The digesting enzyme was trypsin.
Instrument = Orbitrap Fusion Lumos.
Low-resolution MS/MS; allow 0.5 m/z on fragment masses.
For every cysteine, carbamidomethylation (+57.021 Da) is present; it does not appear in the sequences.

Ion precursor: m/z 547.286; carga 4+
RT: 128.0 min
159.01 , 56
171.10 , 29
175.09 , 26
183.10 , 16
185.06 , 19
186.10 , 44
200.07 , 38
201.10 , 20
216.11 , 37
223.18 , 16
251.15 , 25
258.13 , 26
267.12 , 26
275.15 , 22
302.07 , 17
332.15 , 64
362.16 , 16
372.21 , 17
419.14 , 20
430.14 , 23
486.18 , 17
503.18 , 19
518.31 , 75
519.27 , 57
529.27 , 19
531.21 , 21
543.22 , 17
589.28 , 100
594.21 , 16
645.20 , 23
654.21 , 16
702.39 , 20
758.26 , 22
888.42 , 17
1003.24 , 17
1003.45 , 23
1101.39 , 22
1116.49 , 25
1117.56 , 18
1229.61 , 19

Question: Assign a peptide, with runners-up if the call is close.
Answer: AAGLSQYEHLIDDAIAWGKK (confidence 0.99)

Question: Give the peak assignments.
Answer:
159.01,Imm-W
200.07,b3
258.13,y2-NH3
275.15,y2
332.15,y3
372.21,a5
518.31,y4
589.28,y5
702.39,y6
888.42,y8
1003.45,y9
1116.49,y10
1117.56,y10 13C
1229.61,y11

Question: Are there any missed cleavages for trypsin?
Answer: 1 missed, following K19.

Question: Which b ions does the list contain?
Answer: b3.

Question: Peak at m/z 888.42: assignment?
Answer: The peak at m/z 888.42 belongs to y8, i.e. the last 8 residues (DAIAWGKK), charge 1+.

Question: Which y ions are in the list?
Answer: y2, y3, y4, y5, y6, y8, y9, y10 and y11.